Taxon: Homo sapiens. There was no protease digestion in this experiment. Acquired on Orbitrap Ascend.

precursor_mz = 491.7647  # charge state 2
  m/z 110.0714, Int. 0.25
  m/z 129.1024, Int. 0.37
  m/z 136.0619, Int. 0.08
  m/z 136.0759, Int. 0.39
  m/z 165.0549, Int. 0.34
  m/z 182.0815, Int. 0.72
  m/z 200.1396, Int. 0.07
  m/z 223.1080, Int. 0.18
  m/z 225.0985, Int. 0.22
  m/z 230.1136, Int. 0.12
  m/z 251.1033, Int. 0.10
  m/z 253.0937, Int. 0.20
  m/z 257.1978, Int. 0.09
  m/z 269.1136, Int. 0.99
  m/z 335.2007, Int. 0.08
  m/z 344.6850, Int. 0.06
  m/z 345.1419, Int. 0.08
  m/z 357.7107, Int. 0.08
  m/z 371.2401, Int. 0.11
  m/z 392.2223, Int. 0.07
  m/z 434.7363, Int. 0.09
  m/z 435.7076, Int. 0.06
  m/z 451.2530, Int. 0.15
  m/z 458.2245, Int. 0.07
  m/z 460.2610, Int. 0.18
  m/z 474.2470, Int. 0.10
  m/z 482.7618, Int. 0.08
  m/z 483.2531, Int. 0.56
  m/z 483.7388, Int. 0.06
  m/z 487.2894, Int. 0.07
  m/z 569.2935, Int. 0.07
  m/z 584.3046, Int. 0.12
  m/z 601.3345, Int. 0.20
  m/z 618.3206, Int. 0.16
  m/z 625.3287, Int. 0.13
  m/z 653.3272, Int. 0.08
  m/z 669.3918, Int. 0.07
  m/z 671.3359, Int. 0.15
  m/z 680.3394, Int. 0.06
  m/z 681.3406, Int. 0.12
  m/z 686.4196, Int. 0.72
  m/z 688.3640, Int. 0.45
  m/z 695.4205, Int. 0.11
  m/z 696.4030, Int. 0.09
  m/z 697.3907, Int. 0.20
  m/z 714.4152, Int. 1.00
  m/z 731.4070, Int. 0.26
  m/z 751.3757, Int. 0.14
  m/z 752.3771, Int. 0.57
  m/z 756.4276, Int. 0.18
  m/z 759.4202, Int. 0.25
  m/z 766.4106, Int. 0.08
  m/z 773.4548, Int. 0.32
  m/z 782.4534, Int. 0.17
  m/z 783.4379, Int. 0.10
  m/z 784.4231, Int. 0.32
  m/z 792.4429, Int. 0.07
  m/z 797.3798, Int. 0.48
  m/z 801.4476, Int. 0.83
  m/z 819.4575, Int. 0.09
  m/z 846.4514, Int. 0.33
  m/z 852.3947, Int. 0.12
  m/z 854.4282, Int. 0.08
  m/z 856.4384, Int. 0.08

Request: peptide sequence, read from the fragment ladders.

The neutral mass is 981.515 Da for the 2+ precursor at m/z 491.7647.

Reading the y ions from the C-terminus, with water plus a proton (19.018) as the start:
y1 182.0815: +163.0637 = Y
y2 269.1136: +87.0321 = S
y ion 854.4282: +585.3146 = a gap (residues unknown)
From the final y ion to the whole peptide (MH+): 128.09 = K

Take a proton (1.007) as the start and read the b series from the N-terminus:
b2 257.1978: +256.1905 = a gap consistent with K + K
b4 487.2894: +230.0916 = a mass that would fit E + T, or M + V
b5 601.3345: +114.0451 = N
b6 714.4152: +113.0807 = L/I
b7 801.4476: +87.0324 = S
Between the last b ion and the whole peptide (MH+ - H2O): 163.06 = Y

From b 257.1978, y 854.4282 and the neutral mass: 128.10 = K

Together the steps give KK<230.0916>NLSY, with each open stretch written as its mass. L = Leu or Ile.

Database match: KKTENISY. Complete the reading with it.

230.0916 Da is TE, whose residues add up to 230.090.
The peptide's calculated mass is 981.513 Da.

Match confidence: 0.95
Peak annotations: 714.4152 = b6, 269.1136 = y2, 801.4476 = b7, 686.4196 = a6, 182.0815 = y1, 483.2531 = p-NH3^2, 136.0759 = imm. Y, 784.4231 = b7-NH3, 773.4548 = a7, 697.3907 = b6-NH3, 601.3345 = b5, 584.3046 = b5-NH3, 251.1033 = y2-H2O, 783.4379 = b7-H2O, 257.1978 = b2, 696.4030 = b6-H2O, 482.7618 = p-H2O^2, 345.1419 = internal TEN, 854.4282 = y7, 357.7107 = b6^2, 458.2245 = internal TENI, 487.2894 = b4, 392.2223 = b7-H2O^2